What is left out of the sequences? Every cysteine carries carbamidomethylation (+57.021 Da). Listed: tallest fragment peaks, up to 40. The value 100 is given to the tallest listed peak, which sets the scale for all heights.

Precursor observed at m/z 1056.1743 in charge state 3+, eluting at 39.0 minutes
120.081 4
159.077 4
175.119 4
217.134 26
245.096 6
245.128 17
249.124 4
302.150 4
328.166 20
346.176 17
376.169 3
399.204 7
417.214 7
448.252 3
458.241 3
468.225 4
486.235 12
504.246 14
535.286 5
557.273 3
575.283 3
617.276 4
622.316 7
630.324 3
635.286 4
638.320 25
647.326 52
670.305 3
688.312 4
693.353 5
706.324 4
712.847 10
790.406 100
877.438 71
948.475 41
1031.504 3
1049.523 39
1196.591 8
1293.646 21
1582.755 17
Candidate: EPQEVLHIGSAHNRSAM[Oxidation]PFTASPASSTTAR
Probability correct: 0.90
PTMs: oxidation on M17; Elemental formula: C133H212N42O46S; Mass error: -7.9 ppm; Share of listed intensity explained: 85%; Bond coverage: 12 of 29; From protein: PDZ and LIM domain protein 1 (PDLIM1, O00151); Position in protein: 109-138; Protein's organism: Homo sapiens; Measured neutral mass: 3165.501 Da; Residues the ladder does not order: E1-H7, I8-M17, T27-A29
Peak identities:
120.081 4 immonium F
159.077 4 internal SA
175.119 4 y1
217.134 26 internal PF-CO
245.096 6 internal M[Oxidation]P
245.128 17 internal PF
249.124 4 internal FT
302.150 4 ?
328.166 20 internal PFT-H2O
346.176 17 internal PFT
376.169 3 ?
399.204 7 ?
417.214 7 b7++
448.252 3 y4
458.241 3 ?
468.225 4 ?
486.235 12 ?
504.246 14 internal PFTAS
535.286 5 y5
557.273 3 ?
575.283 3 ?
617.276 4 ?
622.316 7 y6
630.324 3 ?
635.286 4 ?
638.320 25 y13-H2O++
647.326 52 y13++
670.305 3 ?
688.312 4 ?
693.353 5 y7
706.324 4 ?
712.847 10 ?
790.406 100 y8
877.438 71 y9
948.475 41 y10
1031.504 3 y11-H2O
1049.523 39 y11
1196.591 8 y12
1293.646 21 y13
1582.755 17 ?

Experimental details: The sample was taken from Homo sapiens. The peptide ions were fragmented by HCD.